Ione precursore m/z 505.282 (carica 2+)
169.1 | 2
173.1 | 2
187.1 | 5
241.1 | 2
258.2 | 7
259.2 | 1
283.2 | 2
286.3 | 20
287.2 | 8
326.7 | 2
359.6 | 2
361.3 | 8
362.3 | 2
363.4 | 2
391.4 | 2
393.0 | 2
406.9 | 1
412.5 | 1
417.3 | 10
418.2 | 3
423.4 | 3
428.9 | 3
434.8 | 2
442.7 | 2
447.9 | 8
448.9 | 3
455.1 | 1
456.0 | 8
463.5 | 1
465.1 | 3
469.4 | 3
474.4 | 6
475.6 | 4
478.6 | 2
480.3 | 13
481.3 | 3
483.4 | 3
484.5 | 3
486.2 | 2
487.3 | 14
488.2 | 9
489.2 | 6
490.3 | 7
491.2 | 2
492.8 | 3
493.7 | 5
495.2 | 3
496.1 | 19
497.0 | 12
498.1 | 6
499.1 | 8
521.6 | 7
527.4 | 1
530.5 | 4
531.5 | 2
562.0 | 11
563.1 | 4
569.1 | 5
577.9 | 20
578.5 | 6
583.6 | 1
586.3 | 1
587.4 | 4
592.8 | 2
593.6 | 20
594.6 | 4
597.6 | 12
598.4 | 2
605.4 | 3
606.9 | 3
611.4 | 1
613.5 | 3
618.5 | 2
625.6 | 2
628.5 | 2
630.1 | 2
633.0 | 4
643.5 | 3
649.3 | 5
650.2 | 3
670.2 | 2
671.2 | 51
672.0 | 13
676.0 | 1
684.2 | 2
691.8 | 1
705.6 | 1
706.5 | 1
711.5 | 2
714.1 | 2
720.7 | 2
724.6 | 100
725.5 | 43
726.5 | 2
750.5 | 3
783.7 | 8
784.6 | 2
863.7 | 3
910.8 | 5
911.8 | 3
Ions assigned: 258.2 a2 | 286.3 b2 | 417.3 b3 | 418.2 b3 isotope | 423.4 y3 | 456.0 y7(2+) | 480.3 y4 | 481.3 y4 isotope | 530.5 b4 | 531.5 b4 isotope | 587.4 b5 | 593.6 y5 | 594.6 y5 isotope | 724.6 y6 | 725.5 y6 isotope | 750.5 b6 | 863.7 b7
Ranked matches:
1. VWMIGYLK, probability 99%
Modifications: none
Monoisotopic mass: 1008.5467 Da
Cleavages seen: 7 of 7
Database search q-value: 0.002
Order taken from the database: none

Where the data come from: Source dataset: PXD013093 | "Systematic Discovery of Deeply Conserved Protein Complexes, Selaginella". The sample was prepared from Selaginella moellendorffii. Sample details: run type: fraction series; material: green tissue; extract: native protein extract, size exclusion chromatography; fraction: SEC fraction 04. Proteins were proteolysed with trypsin. Spectra from Orbitrap Fusion Lumos. MS2 resolution: low (0.5 m/z tolerance).